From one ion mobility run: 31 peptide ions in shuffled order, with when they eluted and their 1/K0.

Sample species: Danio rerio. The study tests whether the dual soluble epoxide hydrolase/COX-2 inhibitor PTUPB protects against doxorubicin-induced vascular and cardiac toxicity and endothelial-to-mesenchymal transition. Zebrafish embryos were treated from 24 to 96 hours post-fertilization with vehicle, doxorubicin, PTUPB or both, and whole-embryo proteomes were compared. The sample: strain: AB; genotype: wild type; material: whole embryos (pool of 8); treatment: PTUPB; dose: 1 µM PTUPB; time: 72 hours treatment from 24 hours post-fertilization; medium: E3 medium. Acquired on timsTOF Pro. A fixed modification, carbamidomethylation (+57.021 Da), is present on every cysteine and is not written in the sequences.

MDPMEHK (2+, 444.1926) RT 18.6 min; 1/K0 = 0.741
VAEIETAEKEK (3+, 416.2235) RT 21.2 min; 1/K0 = 0.739
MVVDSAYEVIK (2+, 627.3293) RT 57.7 min; 1/K0 = 0.927
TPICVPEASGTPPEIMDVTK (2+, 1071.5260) RT 59.7 min; 1/K0 = 1.179
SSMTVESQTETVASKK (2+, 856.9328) RT 24.2 min; 1/K0 = 1.108
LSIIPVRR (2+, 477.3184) RT 34.0 min; 1/K0 = 0.822
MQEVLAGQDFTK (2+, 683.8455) RT 53.6 min; 1/K0 = 0.940
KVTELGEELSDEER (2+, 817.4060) RT 62.5 min; 1/K0 = 1.022
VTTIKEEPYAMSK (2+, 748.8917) RT 27.4 min; 1/K0 = 1.003
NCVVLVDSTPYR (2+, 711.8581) RT 55.6 min; 1/K0 = 0.953
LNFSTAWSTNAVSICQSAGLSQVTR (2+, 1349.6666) RT 66.3 min; 1/K0 = 1.302
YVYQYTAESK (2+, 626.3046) RT 26.1 min; 1/K0 = 0.904
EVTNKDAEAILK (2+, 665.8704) RT 28.2 min; 1/K0 = 0.967
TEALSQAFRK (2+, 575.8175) RT 26.7 min; 1/K0 = 0.892
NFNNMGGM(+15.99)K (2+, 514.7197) RT 21.1 min; 1/K0 = 0.796
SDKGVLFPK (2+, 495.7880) RT 28.2 min; 1/K0 = 0.822
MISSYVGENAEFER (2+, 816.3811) RT 55.2 min; 1/K0 = 1.006
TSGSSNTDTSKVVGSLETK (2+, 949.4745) RT 57.5 min; 1/K0 = 1.093
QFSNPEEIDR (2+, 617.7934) RT 27.5 min; 1/K0 = 0.875
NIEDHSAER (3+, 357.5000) RT 16.1 min; 1/K0 = 0.692
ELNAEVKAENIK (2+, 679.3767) RT 26.3 min; 1/K0 = 0.978
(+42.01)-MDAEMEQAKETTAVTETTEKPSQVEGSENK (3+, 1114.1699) RT 58.0 min; 1/K0 = 1.172
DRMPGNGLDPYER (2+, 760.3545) RT 59.3 min; 1/K0 = 0.974
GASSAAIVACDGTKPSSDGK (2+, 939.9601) RT 23.6 min; 1/K0 = 1.169
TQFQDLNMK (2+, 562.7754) RT 31.1 min; 1/K0 = 0.854
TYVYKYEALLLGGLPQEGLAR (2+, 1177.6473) RT 68.2 min; 1/K0 = 1.274
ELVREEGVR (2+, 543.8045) RT 21.9 min; 1/K0 = 0.849
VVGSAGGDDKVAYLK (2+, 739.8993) RT 61.8 min; 1/K0 = 1.051
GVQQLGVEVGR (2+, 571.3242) RT 51.2 min; 1/K0 = 0.839
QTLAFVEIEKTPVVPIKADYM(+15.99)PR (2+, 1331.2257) RT 68.3 min; 1/K0 = 1.354
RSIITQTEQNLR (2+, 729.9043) RT 64.6 min; 1/K0 = 0.982